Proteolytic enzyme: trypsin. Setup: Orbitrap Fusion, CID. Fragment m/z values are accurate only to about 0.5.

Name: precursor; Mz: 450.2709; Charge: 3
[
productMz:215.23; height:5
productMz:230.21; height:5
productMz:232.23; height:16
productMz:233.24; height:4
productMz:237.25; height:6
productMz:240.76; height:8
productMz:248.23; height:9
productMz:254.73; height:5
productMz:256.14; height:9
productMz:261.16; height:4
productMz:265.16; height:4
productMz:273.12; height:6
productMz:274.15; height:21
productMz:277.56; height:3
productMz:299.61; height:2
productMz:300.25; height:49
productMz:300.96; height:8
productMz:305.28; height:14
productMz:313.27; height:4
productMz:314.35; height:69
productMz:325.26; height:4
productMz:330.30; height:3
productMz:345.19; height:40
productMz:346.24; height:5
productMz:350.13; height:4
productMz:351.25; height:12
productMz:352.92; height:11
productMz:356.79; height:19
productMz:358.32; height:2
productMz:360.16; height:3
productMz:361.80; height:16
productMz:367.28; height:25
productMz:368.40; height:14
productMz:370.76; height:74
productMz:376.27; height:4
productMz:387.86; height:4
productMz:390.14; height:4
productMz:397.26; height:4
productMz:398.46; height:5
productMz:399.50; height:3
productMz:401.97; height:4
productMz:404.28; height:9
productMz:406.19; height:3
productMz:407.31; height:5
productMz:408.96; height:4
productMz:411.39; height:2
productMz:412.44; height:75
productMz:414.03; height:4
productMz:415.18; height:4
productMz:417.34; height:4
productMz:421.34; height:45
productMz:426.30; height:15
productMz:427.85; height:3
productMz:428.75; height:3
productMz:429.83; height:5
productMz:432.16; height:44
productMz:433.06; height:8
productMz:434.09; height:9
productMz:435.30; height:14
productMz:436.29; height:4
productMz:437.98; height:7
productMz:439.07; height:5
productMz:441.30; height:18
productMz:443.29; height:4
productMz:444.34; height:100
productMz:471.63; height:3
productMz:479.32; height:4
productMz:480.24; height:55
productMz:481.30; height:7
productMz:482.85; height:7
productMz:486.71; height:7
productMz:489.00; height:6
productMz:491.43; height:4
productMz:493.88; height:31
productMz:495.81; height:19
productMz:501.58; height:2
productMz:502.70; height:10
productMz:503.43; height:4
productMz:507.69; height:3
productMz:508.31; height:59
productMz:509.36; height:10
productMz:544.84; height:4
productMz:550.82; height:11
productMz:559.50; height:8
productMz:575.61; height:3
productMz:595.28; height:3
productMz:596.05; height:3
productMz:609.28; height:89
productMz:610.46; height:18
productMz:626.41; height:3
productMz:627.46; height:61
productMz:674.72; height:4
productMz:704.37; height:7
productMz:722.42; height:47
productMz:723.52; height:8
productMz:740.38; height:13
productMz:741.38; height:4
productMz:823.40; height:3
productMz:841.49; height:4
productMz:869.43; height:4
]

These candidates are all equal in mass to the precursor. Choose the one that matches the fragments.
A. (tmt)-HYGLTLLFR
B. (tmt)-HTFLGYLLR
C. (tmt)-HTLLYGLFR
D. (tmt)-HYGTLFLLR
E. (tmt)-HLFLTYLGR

E, sequence (tmt)-HLFLTYLGR. Tally of matched b and y ions: 5 for A, 3 for B, 4 for C, 3 for D and 22 for E.

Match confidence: 0.99
Matched peaks:
444.34,p-H2O+++
609.28,y5
412.44,b5-H2O++
370.76,b4++
314.35,b3++
627.46,b3
508.31,y4
480.24,b2
722.42,y6
421.34,b5++
345.19,y3
493.88,b6-H2O++
367.28,b1
610.46,y5 13C
232.23,y2
361.80,y6++ or b4-H2O++
426.30,y7-H2O++
435.30,y7++
305.28,y5++
740.38,b4
352.92,y6-H2O++
502.70,b6++
509.36,y4 13C
559.50,b7++
723.52,y6 13C
481.30,b2 13C
869.43,y7
841.49,b5
741.38,b4 13C